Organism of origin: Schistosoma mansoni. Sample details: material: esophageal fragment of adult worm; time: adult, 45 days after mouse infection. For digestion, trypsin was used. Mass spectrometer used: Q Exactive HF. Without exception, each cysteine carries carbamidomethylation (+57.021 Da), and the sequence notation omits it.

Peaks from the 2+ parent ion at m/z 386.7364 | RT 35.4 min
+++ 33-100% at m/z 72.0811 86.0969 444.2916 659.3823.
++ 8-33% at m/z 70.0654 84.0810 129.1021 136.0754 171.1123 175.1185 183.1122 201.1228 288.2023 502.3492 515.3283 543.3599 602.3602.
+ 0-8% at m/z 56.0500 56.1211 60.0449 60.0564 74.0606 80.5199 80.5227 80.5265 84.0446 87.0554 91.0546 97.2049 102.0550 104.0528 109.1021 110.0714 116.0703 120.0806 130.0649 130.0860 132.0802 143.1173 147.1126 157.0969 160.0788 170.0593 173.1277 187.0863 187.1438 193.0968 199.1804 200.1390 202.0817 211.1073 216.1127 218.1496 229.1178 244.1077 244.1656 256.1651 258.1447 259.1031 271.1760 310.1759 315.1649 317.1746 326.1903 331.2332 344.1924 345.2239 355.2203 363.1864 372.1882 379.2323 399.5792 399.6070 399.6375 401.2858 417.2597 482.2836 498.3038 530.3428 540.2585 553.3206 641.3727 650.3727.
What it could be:
  LGSNLLR, 99%
Mods: none
Molecular formula: C33H61N11O10
Backbone bonds with an ion: 6 of 6
Source protein: 26S proteasome subunit S9, putative (A0A3Q0KGQ2)
Position in protein: 142-148
Precursor neutral mass: 771.458 Da
Annotated peaks:
mz,ion
86.0969,immonium L/I
659.3823,y6
175.1185,y1
602.3602,y5
288.2023,y2
171.1123,b2
515.3283,y4
641.3727,y6-H2O
143.1173,a2
401.2858,y3
271.1760,y2-NH3
315.1649,SNL internal
498.3038,y4-NH3
60.0449,immonium S
87.0554,immonium N
202.0817,SN internal
259.1031,GSN internal
372.1882,b4
258.1447,b3
344.1924,a4
Looks chimeric with: YGWTPAHVAR, charge 3, m/z 386.53; its peaks: y3 345.2239, y4 482.2836, y5 553.3206, y6 650.3727